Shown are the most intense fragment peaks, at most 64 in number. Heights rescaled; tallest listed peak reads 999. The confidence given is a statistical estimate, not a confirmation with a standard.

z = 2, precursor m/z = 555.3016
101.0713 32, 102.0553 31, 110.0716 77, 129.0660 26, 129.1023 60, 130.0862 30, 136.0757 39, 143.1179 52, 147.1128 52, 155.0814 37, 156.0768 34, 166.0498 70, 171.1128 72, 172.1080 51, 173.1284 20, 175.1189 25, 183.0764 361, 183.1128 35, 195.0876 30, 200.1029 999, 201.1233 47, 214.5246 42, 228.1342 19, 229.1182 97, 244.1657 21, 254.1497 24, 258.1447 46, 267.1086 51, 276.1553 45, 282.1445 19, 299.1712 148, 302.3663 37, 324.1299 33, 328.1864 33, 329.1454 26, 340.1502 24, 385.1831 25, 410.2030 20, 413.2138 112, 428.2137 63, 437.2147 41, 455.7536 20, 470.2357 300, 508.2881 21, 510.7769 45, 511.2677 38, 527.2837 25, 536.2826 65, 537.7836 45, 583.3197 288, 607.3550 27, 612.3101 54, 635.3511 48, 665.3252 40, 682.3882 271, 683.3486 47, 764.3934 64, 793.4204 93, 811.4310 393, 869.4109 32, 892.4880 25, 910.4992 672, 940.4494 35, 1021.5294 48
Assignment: AQVEVIGHEK
Conf.: low, 50%
Alternative assignments: AQVEVLGHEK, low, 50%
Fragment assignments under the best match: 101.0713: Q immonium; 102.0553: E immonium; 110.0716: H immonium; 129.1023: y1-H2O; 130.0862: y1-NH3; 143.1179: int(IG-CO); 147.1128: y1; 171.1128: int(IG); 172.1080: a2; 183.0764: b2-NH3; 195.0876: int(GH); 200.1029: b2; 201.1233: int(VE-CO); 228.1342: int(QV); 229.1182: int(VE); 258.1447: y2-H2O; 267.1086: int(HE); 276.1553: y2; 282.1445: b3-NH3; 299.1712: b3; 324.1299: int(GHE); 328.1864: int(VEV); 410.2030: b4-H2O; 413.2138: y3; 428.2137: b4; 437.2147: int(IGHE); 455.7536: y8²⁺; 470.2357: y4; 510.7769: y9-H2O²⁺; 511.2677: y9-NH3²⁺; 527.2837: b5; 583.3197: y5; 682.3882: y6; 793.4204: y7-H2O; 811.4310: y7; 892.4880: y8-H2O; 910.4992: y8; 1021.5294: y9-NH3

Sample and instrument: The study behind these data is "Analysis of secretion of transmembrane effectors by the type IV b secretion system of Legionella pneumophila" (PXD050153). The sample was taken from Legionella pneumophila. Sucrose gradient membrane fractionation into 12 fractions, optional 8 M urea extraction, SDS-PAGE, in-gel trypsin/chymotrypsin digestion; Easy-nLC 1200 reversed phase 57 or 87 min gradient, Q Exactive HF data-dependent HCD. Proteolytic enzyme: trypsin. Fragmentation type: HCD.